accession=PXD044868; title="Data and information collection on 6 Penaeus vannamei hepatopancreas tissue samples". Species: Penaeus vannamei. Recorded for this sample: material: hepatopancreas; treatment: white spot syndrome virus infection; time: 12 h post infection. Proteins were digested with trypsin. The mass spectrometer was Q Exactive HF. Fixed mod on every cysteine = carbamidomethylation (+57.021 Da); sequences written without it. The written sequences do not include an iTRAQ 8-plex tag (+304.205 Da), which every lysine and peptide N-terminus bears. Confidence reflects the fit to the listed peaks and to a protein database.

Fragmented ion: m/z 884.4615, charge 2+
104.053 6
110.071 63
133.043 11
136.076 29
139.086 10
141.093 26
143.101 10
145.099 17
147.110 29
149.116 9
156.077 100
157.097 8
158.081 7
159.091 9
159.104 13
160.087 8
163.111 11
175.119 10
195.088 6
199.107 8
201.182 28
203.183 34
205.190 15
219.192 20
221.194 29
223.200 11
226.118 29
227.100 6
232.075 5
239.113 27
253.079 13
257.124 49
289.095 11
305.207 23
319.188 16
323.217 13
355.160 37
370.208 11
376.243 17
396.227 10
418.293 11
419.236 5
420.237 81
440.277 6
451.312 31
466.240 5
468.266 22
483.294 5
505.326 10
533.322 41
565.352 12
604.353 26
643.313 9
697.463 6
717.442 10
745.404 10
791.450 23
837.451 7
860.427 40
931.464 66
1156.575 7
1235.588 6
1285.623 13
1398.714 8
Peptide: DLPDDAPQELLTH
Match confidence: confident, 99%
Monoisotopic mass: 1766.8993 Da
Error: +5.1 ppm
Protein match: Sodium/potassium-transporting ATPase subunit beta (C7M84_024398, A0A3R7PTU8)
Position in protein: 260-272
Neutral mass: 1766.908 Da
Order taken from the database: P3-D4, P7-Q8
Ions assigned: 156.077 y1, 257.124 y2, 370.208 y3, 483.294 y4, 837.451 y7, 1235.588 y11, 420.237 b1, 533.322 b2, 745.404 b4, 860.427 b5, 931.464 b6, 1156.575 b8, 1285.623 b9, 1398.714 b10, 239.113 y2-H2O, 505.326 a2, 226.118 int(PQ), 355.160 int(PQE), 110.071 H immonium